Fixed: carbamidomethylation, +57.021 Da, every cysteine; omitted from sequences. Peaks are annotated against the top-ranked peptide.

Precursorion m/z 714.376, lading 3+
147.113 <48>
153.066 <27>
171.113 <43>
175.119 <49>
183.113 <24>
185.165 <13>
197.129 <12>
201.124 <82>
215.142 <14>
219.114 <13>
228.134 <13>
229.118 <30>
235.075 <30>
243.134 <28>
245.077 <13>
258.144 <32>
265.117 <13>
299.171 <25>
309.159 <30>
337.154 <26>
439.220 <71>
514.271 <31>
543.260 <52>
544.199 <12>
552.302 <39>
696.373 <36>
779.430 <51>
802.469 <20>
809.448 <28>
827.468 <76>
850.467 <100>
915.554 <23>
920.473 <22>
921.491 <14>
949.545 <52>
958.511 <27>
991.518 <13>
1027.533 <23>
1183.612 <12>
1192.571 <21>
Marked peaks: y1 at 147.113; VA internal at 171.113; a2 at 197.129; NL internal at 228.134; SM[Oxidation] internal at 235.075; y2-H2O at 258.144; YT internal at 265.117; ANL internal at 299.171; y3 at 439.220; b9-H2O(2+) at 514.271; y4 at 552.302; b6-H2O at 696.373; y6 at 779.430; b7-H2O at 809.448; b7 at 827.468; y7 at 850.467; y8 at 949.545; b8 at 958.511; b9-H2O at 1027.533; y10 at 1183.612; b10 at 1192.571
Best match: [Gln->pyro-Glu]-QIKPYTLMSM[Oxidation]VANLLYEK 90%
Mods: cyclisation to pyroglutamate on the N-terminus and oxidation on M10 | Molecular formula: C98H157N21O28S2 | Intensity explained: 61% | Cleavages seen: 8 of 17 | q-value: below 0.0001 | Protein match: Proteasome subunit beta type-3 (PSMB3, P49720) | Organism: Homo sapiens

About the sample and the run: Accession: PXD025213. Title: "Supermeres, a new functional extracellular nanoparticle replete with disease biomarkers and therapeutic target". Sample species: Homo sapiens. The protease used was trypsin. The mass spectrometer used was Q Exactive Plus, with HCD as the fragmentation method.